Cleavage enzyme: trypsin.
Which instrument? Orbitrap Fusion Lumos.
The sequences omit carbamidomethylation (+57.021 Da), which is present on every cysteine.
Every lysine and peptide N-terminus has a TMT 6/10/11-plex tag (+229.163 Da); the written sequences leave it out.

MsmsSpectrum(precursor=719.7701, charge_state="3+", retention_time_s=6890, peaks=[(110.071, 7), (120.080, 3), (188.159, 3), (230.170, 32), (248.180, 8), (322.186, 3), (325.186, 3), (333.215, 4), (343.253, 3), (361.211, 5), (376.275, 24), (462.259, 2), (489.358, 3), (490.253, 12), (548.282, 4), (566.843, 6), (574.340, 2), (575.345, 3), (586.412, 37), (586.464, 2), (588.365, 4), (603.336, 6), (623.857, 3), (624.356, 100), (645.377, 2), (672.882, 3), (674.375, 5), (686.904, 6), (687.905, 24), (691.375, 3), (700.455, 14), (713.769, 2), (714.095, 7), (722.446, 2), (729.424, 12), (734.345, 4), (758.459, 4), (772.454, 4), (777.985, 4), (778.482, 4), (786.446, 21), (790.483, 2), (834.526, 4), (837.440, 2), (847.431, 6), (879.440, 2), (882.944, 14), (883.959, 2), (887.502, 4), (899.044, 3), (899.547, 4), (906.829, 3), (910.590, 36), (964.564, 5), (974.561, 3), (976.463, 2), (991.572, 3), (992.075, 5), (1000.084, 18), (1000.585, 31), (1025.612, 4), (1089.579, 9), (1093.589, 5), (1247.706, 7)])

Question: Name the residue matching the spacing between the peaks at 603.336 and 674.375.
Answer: The two peaks differ by 71.039; this matches alanine (A), residue mass 71.037.

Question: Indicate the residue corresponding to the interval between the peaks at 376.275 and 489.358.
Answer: Observed difference: 113.083. Matching residue: leucine or isoleucine (L/I). Residue mass: 113.084.

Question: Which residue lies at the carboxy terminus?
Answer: Lysine, i.e. K.

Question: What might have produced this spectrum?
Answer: MEIATKDPLNPIK (confident)

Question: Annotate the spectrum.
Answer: 376.275: y1, 489.358: y2, 586.412: y3, 700.455: y4, 910.590: y6, 1025.612: y7, 777.985: y10++, 834.526: y11++, 899.044: y12++, 361.211: b1, 490.253: b2, 603.336: b3, 674.375: b4, 566.843: b6++, 1247.706: b7, 624.356: b7++, 672.882: b8++, 729.424: b9++, 786.446: b10++, 333.215: a1, 462.259: a2, 575.345: a3, 713.769: precursor-H2O+++, 714.095: precursor-NH3+++, 325.186: int. PLN, 574.340: int. TKD, 645.377: int. ATKD, 230.170: tag ion, 778.482: y10++ isotope, 899.547: y12++ isotope

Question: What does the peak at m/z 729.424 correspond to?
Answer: The peak at m/z 729.424 is the ion b9++, which here means the first 9 residues (MEIATKDPL), charge 2+.

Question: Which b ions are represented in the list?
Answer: b1, b2, b3, b4, b6, b7, b8, b9 and b10.